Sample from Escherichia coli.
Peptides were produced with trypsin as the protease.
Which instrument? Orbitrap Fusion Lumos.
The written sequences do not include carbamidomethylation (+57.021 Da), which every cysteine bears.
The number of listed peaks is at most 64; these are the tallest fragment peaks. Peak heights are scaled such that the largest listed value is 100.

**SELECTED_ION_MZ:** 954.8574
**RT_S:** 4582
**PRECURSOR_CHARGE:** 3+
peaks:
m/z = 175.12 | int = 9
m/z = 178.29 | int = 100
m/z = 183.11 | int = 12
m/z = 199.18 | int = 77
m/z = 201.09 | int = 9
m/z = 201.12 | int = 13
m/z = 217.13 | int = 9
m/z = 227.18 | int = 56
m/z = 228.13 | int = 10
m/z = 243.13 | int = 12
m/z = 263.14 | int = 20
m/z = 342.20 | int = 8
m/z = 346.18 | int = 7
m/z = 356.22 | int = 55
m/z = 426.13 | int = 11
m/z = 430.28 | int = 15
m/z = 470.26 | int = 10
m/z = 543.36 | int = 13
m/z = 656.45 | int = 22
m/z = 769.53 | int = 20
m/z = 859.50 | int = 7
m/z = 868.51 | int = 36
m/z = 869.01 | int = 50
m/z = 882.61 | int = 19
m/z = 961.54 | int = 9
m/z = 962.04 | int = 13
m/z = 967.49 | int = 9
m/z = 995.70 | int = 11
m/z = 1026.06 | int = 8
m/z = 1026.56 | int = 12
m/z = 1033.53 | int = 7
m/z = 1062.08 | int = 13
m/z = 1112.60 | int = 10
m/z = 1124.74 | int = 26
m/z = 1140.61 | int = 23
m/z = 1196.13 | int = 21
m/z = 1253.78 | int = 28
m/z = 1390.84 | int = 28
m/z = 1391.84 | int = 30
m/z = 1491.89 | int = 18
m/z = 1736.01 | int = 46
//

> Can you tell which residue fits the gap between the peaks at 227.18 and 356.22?
The spacing comes out at 129.04. That corresponds to glutamate (E), residue mass 129.04.

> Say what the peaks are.
175.12 y1 +R, 430.28 y4 +ALA, 543.36 y5 +L, 656.45 y6 +L, 769.53 y7 +I, 882.61 y8 +L, 995.70 y9 +L, 1124.74 y10 +E, 1253.78 y11 +E, 1390.84 y12 +H, 1491.89 y13 +T, 1736.01 y15 +PF, 868.51 y15^2+, 961.54 y17^2+ +GE, 1026.06 y18^2+ +E, 1140.61 y21^2+ +GTA, 227.18 b2 +II, 356.22 b3 +E, 859.50 y15-18^2+, 1196.13 y22-17^2+, 199.18 a2, 201.09 AE internal, 228.13 VQ internal, 243.13 IE internal, 342.20 IEV internal, 346.18 PFT internal, 470.26 IEVQ internal, 869.01 y15^2+ iso1, 962.04 y17^2+ iso1, 1026.56 y18^2+ iso1, 1391.84 y12 iso1

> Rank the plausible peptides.
IIEVQGTAEGEPFTHEELLILLALAR
Certainty: confident, 99%

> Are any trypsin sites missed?
Missed cleavages: none.